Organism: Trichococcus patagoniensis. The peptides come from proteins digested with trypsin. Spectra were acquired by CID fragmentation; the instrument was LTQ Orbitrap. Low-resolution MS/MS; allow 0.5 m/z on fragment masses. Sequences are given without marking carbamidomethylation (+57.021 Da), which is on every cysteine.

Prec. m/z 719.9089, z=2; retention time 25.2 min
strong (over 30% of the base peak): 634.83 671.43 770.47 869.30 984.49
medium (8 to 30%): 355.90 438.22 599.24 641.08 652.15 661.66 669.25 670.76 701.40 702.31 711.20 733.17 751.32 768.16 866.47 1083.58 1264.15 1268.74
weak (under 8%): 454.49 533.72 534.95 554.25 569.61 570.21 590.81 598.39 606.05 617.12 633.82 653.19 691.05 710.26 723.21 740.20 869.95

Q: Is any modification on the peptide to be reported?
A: No modification to report.

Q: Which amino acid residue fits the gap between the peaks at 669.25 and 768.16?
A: Gap of 98.91 observed, consistent with residue mass 99.07 for valine (V).

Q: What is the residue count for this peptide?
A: Its length is 14 residues.

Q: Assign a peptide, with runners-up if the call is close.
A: GLANVDVVPVGKDR
Probability: 0.99

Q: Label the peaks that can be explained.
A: 355.90 is b4, 438.22 is b5-NH3, 570.21 is b6, 599.24 is y11++, 634.83 is y12++, 652.15 is b7-NH3, 653.19 is b7-NH3 13C, 669.25 is b7, 671.43 is y6, 751.32 is b8-NH3, 768.16 is b8, 770.47 is y7, 869.30 is y8, 984.49 is y9, 1083.58 is y10, 1268.74 is y12

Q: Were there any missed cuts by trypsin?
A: The enzyme failed to cut after K12, giving a count of 1.

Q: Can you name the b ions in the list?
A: b4, b6, b7 and b8.

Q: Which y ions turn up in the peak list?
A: y6, y7, y8, y9, y10, y11 and y12.

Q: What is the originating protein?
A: 6-phospho-beta-glucosidase (C8U37_104112, A0A2T5INR2), residues 28 to 41.